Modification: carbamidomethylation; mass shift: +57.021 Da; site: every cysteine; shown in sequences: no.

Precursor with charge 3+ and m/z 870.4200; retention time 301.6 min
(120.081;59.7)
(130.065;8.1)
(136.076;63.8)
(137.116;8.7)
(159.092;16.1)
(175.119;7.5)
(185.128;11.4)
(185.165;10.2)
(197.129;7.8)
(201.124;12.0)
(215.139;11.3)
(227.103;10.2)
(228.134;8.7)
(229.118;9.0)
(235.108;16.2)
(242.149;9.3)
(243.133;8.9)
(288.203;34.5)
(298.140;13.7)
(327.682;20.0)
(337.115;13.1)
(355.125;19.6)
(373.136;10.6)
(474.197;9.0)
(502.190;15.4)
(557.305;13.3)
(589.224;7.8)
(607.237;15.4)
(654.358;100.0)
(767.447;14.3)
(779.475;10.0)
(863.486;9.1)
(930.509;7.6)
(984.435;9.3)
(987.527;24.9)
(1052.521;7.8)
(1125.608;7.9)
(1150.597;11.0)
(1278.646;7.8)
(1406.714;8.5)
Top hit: [Gln->pyro-Glu]-QSSSFSPEAWLQQYGYLPPGDLR [confident, 99%]
Modified residues: cyclisation to pyroglutamate on the N-terminus | Molecular formula: C120H169N29O37 | Precursor mass error: +5.6 ppm | Share of listed intensity explained: 79% | Bonds covered: 12 of 22 | Protein match: Matrix metalloproteinase-14 (MMP14, P50281)
Annotated peaks:
(120.081;59.7) [immonium F]
(130.065;8.1) [?]
(136.076;63.8) [immonium Y]
(137.116;8.7) [?]
(159.092;16.1) [immonium W]
(175.119;7.5) [y1]
(185.128;11.4) [?]
(185.165;10.2) [?]
(197.129;7.8) [?]
(201.124;12.0) [internal DL-CO]
(215.139;11.3) [?]
(227.103;10.2) [internal PE]
(228.134;8.7) [?]
(229.118;9.0) [internal DL]
(235.108;16.2) [internal SF]
(242.149;9.3) [internal LQ]
(243.133;8.9) [?]
(288.203;34.5) [y2]
(298.140;13.7) [internal PEA]
(327.682;20.0) [y6 2+]
(337.115;13.1) [?]
(355.125;19.6) [b4-H2O]
(373.136;10.6) [b4]
(474.197;9.0) [?]
(502.190;15.4) [b5-H2O]
(557.305;13.3) [y5]
(589.224;7.8) [b6-H2O]
(607.237;15.4) [b6]
(654.358;100.0) [y6]
(767.447;14.3) [y7]
(779.475;10.0) [?]
(863.486;9.1) [?]
(930.509;7.6) [y8]
(984.435;9.3) [?]
(987.527;24.9) [y9]
(1052.521;7.8) [?]
(1125.608;7.9) [?]
(1150.597;11.0) [y10]
(1278.646;7.8) [y11]
(1406.714;8.5) [y12]

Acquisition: The sample was sourced from Homo sapiens. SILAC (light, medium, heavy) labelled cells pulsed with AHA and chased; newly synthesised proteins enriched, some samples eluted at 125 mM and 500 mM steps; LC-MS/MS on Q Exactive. Precursor fragmentation: HCD.